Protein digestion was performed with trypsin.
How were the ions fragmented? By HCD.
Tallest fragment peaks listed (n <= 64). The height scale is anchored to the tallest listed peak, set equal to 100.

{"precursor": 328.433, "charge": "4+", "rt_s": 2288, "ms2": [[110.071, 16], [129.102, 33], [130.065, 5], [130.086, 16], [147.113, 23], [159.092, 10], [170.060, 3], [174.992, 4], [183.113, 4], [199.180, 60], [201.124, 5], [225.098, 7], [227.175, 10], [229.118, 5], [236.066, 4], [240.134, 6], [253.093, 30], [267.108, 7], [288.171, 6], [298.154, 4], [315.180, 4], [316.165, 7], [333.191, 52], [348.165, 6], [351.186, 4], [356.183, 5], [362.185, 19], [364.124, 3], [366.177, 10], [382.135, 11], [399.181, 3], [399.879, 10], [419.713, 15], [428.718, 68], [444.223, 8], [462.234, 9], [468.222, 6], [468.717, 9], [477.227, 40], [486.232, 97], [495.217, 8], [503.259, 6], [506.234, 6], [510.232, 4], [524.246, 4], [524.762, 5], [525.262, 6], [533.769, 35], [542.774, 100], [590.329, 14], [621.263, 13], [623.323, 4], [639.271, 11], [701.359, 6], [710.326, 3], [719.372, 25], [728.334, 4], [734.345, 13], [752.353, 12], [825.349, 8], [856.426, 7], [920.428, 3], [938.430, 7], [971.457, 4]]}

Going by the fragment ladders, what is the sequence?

From precursor m/z 328.433 and charge 4+, the neutral mass comes to 1309.703 Da.

y ions in order from the C-terminus, measured from water plus a proton (19.018):
y1 147.113: +128.095 = K
y2 333.191: +186.078 = W
y3 462.234: +129.043 = E
y4 590.329: +128.095 = K
y5 719.372: +129.043 = E
y6 856.426: +137.054 = H
y7 971.457: +115.031 = D
The whole peptide (MH+) lies 339.25 above the last y ion, matching a stretch of undetermined residues

Putting the steps together: [339.25 Da]DHEKEWK. This is not a full sequence.

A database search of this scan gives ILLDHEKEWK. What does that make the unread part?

339.25 = ILL (calculated 339.252)
Whole peptide: calculated 1309.703 Da, measured 1309.703.

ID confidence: high
Peak identities:
m/z 542.77: y8²⁺
m/z 486.23: y7²⁺
m/z 428.72: y6²⁺
m/z 199.18: a2
m/z 333.19: y2
m/z 477.23: y7-H2O²⁺
m/z 533.77: y8-H2O²⁺
m/z 129.10: y1-H2O
m/z 253.09: internal DH
m/z 719.37: y5
m/z 147.11: y1
m/z 362.19: y8³⁺
m/z 130.09: y1-NH3
m/z 110.07: H immonium
m/z 419.71: y6-H2O²⁺
m/z 590.33: y4
m/z 382.14: internal DHE
m/z 399.88: y9³⁺
m/z 366.18: internal LDH
m/z 159.09: W immonium
m/z 227.18: b2
m/z 462.23: y3
m/z 444.22: y3-H2O
m/z 495.22: internal LDHE
m/z 225.10: internal DH-CO
m/z 267.11: internal HE
m/z 316.17: y2-NH3
m/z 856.43: y6
m/z 701.36: y5-H2O
m/z 229.12: internal LD
m/z 201.12: internal LD-CO
m/z 351.19: y5-H2O²⁺
m/z 510.23: internal DHEK
m/z 971.46: y7
m/z 315.18: y2-H2O
m/z 524.25: internal HEKE
m/z 364.12: internal DHE-H2O